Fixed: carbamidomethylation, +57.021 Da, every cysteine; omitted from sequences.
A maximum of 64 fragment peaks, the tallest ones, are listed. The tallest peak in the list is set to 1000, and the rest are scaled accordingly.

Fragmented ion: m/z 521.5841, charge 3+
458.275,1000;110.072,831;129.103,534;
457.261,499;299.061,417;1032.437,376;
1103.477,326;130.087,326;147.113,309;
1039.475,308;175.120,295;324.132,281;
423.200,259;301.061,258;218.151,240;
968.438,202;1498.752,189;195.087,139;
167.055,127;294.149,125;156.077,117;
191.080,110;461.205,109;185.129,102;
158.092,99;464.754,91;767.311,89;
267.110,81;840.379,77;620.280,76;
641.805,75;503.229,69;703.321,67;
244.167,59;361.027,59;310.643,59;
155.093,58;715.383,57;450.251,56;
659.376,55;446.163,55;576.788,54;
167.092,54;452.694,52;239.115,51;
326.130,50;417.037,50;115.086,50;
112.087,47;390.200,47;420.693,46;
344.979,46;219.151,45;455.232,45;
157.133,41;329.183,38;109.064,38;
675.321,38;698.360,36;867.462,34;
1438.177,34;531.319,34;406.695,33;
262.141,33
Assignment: RYNEGM(ox)HQAIEAK - 99%
Mods: oxidation on M6 | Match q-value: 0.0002 | Precursor neutral mass: 1561.730 Da | Order taken from the database: R1-G5, I10-E11
Ion assignments:
147.113	y1
218.151	y2
531.319	y5
659.376	y6
620.280	b5
310.643	b5(2+)
767.311	b6
452.694	b7(2+)
1032.437	b8
1103.477	b9
129.103	y1-H2O
130.087	y1-NH3
329.183	y3-H2O
390.200	y7-NH3(2+)
703.321	b6-CH4SO
840.379	b7-CH4SO
968.438	b8-CH4SO
1039.475	b9-CH4SO
450.251	internal HQAI
110.072	immonium H
112.087	immonium R-NH3

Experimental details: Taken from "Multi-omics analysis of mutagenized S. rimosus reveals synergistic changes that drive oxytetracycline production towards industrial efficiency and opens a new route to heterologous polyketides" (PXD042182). The sample is from Streptomyces rimosus subsp. rimosus. Recorded for this sample: material: cells. The protease used was trypsin. MS/MS acquired on Q Exactive HF. Multiply charged fragments may be listed at their singly charged m/z, since the data were charge-deconvoluted.